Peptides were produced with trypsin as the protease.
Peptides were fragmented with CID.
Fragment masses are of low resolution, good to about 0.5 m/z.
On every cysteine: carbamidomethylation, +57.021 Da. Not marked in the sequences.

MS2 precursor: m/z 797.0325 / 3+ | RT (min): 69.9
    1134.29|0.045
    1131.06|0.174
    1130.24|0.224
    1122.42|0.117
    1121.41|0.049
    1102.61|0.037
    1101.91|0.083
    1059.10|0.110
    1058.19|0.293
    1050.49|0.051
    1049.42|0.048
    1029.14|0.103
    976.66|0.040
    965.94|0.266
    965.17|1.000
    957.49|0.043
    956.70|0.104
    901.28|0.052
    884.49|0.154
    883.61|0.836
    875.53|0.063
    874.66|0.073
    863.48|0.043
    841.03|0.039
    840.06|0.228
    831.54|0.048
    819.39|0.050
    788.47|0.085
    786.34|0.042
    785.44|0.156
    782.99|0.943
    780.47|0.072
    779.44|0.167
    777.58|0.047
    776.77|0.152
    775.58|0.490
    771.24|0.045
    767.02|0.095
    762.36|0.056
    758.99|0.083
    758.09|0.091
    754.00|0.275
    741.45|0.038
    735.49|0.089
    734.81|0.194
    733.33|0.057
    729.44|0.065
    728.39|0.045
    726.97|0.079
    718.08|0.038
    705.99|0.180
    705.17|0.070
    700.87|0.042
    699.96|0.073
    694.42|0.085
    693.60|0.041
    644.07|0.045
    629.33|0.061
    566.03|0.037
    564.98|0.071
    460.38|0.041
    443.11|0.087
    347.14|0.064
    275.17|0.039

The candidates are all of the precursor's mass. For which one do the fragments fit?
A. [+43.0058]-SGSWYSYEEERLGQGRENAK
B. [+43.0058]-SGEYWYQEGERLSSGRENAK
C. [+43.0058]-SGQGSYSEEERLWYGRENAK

Option: A; peptide: [+43.0058]-SGSWYSYEEERLGQGRENAK. The counts of b and y ions that match are 14 for A, 8 for B and 10 for C.

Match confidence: 0.85
Matched peaks: 275.17 -> b3, 443.11 -> b4-H2O or y4-H2O, 564.98 -> y10++, 629.33 -> y11++, 705.99 -> y17+++, 734.81 -> y18+++, 754.00 -> y19+++, 785.44 -> b13-H2O++ or y7-NH3, 840.06 -> y14++, 883.61 -> y15++, 965.17 -> y16++ or b16++, 1058.19 -> y17++, 1101.91 -> y18++, 1122.42 -> b19++, 1130.24 -> y19++